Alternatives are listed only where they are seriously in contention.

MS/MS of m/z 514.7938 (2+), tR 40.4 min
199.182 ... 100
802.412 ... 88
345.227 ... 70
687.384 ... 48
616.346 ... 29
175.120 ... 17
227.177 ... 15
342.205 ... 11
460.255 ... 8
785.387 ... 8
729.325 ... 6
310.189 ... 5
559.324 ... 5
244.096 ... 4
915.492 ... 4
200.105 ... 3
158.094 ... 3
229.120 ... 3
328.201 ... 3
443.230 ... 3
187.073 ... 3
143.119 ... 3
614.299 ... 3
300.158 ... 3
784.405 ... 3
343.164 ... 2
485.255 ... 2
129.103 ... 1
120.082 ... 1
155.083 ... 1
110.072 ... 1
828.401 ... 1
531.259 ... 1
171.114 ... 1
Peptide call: LIDAGVDGLR (0.99)
Modified residues: none | Calculated monoisotopic mass: 1027.5662 Da | Mass error: +6.6 ppm | Intensity explained: 94% | Source protein: Inosine-5'-monophosphate dehydrogenase 1 (IMPDH1, P20839) | Protein positions: 313-322 | Stretches of unproven order: G8-L9
Fragment annotation:
internal-GL-CO	143.119
y1-NH3	158.094
internal-GL	171.114
y1	175.120
internal-DA	187.073
a2	199.182
b2	227.177
internal-ID	229.120
internal-DAG	244.096
internal-IDA	300.158
y3-NH3	328.201
b3	342.205
internal-DAGV	343.164
y3	345.227
y4-NH3	443.230
y4	460.255
y5	559.324
y6	616.346
y7	687.384
y8-H2O	784.405
y8-NH3	785.387
y8	802.412
y9	915.492

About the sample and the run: The sample is from Homo sapiens. Fragmentation: HCD.